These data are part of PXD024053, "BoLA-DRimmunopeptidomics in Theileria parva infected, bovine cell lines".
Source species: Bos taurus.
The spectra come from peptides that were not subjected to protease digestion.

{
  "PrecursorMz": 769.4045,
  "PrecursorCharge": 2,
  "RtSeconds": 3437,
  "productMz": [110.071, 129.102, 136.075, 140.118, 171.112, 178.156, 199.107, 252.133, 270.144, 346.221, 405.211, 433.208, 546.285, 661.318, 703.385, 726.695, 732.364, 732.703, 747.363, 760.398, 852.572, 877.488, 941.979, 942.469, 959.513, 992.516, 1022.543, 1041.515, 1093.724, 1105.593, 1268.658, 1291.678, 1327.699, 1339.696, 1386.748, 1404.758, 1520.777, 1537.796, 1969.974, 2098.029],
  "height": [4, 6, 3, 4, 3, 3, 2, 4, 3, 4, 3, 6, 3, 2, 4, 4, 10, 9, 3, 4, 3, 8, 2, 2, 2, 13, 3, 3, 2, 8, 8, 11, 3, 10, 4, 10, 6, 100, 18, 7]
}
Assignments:
  877.488 y7
  992.516 y8
  1105.593 y9
  1268.658 y10
  1339.696 y11
  199.107 b2
  270.144 b3
  433.208 b4
  546.285 b5
  661.318 b6
  1291.678 b11
  1404.758 b12
  252.133 b3-18
  1386.748 b12-18
  171.112 a2
  405.211 a4
  760.398 precursor-18^2+
  1537.796 precursor
  136.075 Y immonium
Potential peptides:
1. PTAYIDFARQKLD 99%
Elemental formula: C70H108N18O21
Calculated monoisotopic mass: 1536.7936 Da
Precursor error: +0.5 ppm
Share of listed intensity explained: 67%
Bonds covered: 7 of 12
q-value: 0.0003
Observed mass: 1536.794 Da